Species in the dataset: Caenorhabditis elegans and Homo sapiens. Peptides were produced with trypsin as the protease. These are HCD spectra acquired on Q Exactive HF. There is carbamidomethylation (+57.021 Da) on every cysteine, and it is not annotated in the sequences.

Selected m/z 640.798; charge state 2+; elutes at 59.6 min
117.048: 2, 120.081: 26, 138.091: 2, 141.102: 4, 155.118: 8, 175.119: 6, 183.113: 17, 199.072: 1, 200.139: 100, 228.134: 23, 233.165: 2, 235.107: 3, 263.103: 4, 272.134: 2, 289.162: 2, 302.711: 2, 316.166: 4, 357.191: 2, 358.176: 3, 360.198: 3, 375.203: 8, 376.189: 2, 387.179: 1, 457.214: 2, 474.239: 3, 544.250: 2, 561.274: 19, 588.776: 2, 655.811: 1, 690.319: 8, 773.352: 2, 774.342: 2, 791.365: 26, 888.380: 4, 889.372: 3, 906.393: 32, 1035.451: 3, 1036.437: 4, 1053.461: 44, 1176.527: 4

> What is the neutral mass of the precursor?
1279.581 Da; that is (m/z − 1.00728) times 2.

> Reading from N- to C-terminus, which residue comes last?
Arginine, symbol R.

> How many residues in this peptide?
Residue count: 11.

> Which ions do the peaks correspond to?
y1 = 175.119, y2 = 289.162, y3 = 360.198, y4 = 474.239, y5 = 561.274, y6 = 690.319, y7 = 791.365, y8 = 906.393, y9 = 1053.461, b2 = 228.134, b3 = 375.203, y2-NH3 = 272.134, y4-NH3 = 457.214, y5-NH3 = 544.250, y7-H2O = 773.352, y7-NH3 = 774.342, y7-H2O 2+ = 387.179, y8-H2O = 888.380, y8-NH3 = 889.372, y9-H2O = 1035.451, y9-NH3 = 1036.437, b3-H2O = 357.191, b3-NH3 = 358.176, a2 = 200.139, int FD-CO = 235.107, int FD = 263.103, int LFD = 376.189, immonium F = 120.081

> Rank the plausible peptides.
NLFDTESNANR
Match probability: 0.99

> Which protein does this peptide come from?
VWFA domain-containing protein (CELE_T19D12.4, O76836, Caenorhabditis elegans), residues 477 to 487.